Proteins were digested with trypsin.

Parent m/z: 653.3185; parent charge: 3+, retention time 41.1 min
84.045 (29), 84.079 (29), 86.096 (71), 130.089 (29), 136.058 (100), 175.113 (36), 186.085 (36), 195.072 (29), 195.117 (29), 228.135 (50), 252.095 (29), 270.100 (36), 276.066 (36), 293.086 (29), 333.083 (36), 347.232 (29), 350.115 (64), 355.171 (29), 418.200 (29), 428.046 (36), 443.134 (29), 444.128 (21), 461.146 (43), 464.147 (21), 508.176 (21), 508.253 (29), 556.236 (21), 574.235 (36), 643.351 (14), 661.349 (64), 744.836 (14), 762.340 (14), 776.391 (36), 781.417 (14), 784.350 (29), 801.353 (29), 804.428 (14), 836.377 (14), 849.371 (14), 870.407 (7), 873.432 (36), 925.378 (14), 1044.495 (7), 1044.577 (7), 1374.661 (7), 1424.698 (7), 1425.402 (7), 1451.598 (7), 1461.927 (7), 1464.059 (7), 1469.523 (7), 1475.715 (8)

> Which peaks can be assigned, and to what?
  347.232 y3 +SIK
  661.349 y6 +NEA
  776.391 y7 +D
  873.432 y8 +P
  1044.495 y10 +GN
  276.066 b2 +C(cam)D
  333.083 b3 +G
  461.146 b4 +Q
  574.235 b5 +I
  801.353 b7 +IN
  130.089 y1-17
  643.351 y6-18
  804.428 y15-18^2+
  443.134 b4-18
  444.128 b4-17
  556.236 b5-18
  784.350 b7-17
  186.085 internal GQ
  228.135 internal IN
  84.045 Imm-E-18
  84.079 Imm-K-17
  86.096 Imm-L/I

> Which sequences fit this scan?
  C(cam)DGQIINIGNPDNEASIK, probability 99%

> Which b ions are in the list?
b2, b3, b4, b5 and b7.

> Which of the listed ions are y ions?
y3, y6, y7, y8 and y10.

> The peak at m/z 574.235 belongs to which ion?
Identity of m/z 574.235: b5 - the first 5 residues (CDGQI), charge 1+.

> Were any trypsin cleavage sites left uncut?
No missed sites.